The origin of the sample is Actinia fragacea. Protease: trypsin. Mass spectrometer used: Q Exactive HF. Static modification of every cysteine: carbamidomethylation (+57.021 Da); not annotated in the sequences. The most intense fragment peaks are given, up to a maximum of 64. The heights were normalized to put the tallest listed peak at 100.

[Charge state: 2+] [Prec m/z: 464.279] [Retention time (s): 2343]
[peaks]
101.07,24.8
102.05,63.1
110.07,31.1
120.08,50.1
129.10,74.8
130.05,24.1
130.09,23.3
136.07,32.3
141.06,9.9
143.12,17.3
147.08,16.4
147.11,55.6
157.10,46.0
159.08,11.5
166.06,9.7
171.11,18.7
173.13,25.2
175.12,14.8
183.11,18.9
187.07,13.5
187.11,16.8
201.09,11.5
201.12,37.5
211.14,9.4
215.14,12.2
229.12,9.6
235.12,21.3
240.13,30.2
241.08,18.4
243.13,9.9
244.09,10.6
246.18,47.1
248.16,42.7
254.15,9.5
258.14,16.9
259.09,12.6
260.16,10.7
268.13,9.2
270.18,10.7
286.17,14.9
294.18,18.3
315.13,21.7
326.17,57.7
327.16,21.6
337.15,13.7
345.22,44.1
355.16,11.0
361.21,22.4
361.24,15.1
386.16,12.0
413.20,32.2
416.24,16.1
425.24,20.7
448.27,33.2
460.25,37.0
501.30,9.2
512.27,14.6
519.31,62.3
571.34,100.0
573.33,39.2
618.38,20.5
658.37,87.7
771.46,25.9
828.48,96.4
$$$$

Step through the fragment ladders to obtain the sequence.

Precursor at m/z 464.279 and 2+, hence neutral mass 926.543 Da.

Starting from water plus a proton (19.018), the y series reads from the C-terminus:
y1 147.11: +128.09 = K
y2 246.18: +99.07 = V
y3 361.21: +115.03 = D
y5 571.34: +210.13 = a gap that may be L/I + P (this step gives no order)
y6 658.37: +87.03 = S
y7 771.46: +113.09 = L/I
y8 828.48: +57.02 = G
MH+ - last y ion: 99.07 = V

b-ion ladder, read starting at the N-terminus, from a single proton (1.007):
b ion 157.10: +156.09 = a gap that may be R, or G + V (this step gives no order)
b ion 270.18: +113.08 = L/I

So far the sequence reads VGLS<210.13>DVK, with masses in place of the unread parts. Any L could be I.

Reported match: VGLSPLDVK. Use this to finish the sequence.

210.13 = PL (calculated 210.137)
Calculated mass 926.544 Da; observed 926.543 Da.

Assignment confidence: near certain, 99%
Ions assigned:
  129.10 a_2
  130.09 y_1-17
  147.11 y_1
  157.10 b_2
  240.13 internal GLS-18
  246.18 y_2
  258.14 internal GLS
  270.18 b_3
  286.17 y_5^2
  326.17 internal PLD
  361.21 y_3
  413.20 internal SPLD
  425.24 internal PLDV
  571.34 y_5
  658.37 y_6
  771.46 y_7
  828.48 y_8